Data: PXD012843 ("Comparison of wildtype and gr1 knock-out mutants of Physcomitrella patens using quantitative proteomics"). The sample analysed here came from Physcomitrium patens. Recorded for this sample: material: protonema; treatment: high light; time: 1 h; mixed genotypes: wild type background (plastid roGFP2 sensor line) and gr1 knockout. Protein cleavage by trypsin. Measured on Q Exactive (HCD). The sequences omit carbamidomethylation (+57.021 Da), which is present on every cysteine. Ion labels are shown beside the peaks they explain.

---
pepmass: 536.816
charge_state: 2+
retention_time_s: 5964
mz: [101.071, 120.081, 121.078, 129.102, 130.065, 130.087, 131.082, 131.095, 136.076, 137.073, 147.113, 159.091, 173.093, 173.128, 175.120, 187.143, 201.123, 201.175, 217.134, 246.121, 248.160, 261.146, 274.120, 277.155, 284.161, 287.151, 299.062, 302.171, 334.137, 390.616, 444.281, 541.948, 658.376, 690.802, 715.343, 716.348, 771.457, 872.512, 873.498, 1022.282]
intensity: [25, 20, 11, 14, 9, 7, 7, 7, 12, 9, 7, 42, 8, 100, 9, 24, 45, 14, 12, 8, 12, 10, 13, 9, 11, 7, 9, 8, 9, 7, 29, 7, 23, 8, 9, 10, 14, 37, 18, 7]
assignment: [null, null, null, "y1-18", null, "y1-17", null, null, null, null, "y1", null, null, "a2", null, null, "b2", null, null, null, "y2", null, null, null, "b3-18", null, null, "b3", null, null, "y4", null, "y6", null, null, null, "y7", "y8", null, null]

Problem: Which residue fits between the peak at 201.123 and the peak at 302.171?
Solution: Gap of 101.048 observed, consistent with residue mass 101.048 for threonine (T).

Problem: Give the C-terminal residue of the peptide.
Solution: Lysine, written K.

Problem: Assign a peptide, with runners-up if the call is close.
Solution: TVTIVDPVTK (prob. 99%)

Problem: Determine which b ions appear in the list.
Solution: b2 and b3.

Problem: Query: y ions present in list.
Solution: y1, y2, y4, y6, y7 and y8.

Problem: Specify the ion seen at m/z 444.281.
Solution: m/z 444.281 is due to y4, that is, the last 4 residues (PVTK), charge 1+.